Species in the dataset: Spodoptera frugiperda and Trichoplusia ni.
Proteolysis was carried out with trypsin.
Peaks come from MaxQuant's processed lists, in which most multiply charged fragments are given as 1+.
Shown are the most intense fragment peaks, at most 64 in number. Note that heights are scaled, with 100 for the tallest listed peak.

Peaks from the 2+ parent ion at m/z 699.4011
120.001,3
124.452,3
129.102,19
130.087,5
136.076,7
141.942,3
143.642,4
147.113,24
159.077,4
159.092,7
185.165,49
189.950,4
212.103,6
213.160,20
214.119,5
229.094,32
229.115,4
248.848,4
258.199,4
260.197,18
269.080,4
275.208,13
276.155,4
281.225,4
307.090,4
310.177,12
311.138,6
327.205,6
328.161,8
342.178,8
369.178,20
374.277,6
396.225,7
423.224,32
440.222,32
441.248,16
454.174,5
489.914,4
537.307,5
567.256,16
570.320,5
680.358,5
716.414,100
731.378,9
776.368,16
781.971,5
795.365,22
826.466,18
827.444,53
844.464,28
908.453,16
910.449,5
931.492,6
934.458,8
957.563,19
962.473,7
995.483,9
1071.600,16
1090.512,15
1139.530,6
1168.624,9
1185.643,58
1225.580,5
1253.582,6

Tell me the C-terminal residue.
Lysine (K).

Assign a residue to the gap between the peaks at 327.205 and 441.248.
Gap 114.043: asparagine (N), residue mass 114.043.

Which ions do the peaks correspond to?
{"147.11": "y1", "275.21": "y2", "374.28": "y3", "716.41": "y6", "844.46": "y7", "957.56": "y8", "1071.60": "y9", "1185.64": "y10", "213.16": "b2", "327.21": "b3", "441.25": "b4", "129.10": "y1-H2O", "130.09": "y1-NH3", "827.44": "y7-NH3", "1168.62": "y10-NH3", "310.18": "b3-NH3", "537.31": "b5-NH3", "185.17": "a2", "212.10": "int(PN)", "214.12": "int(VN)", "229.09": "int(NN)", "328.16": "int(VNN)", "342.18": "int(NNI)"}

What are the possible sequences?
#1 LVNNIQPNMVKK: very high

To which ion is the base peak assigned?
That's y6 at m/z 716.414, in other words the last 6 residues (PNMVKK), charge 1+.

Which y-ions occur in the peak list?
y1, y2, y3, y6, y7, y8, y9 and y10.

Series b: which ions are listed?
b2, b3 and b4.

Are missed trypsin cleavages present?
The sequence shows 1: after K11.